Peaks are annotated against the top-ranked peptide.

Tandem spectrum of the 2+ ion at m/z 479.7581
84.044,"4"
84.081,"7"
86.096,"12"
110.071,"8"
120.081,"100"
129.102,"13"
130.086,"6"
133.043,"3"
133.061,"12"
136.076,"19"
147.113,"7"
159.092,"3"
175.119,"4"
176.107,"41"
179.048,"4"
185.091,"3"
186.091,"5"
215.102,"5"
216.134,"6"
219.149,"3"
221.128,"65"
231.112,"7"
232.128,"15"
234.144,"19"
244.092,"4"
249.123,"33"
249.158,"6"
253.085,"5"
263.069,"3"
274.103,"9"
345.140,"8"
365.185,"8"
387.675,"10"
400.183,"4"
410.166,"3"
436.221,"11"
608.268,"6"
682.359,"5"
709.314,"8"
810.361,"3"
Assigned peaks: no ion series assigned
Suggested sequence: no peptide assigned

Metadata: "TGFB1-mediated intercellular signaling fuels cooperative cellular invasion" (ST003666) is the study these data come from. Origin (species): Homo sapiens. Experimental condition: material: conditioned medium; strain: follower subpopulation. The digesting enzyme was trypsin. MS/MS on Thermo Orbitrap Fusion Lumos Tribrid, fragmentation by HCD.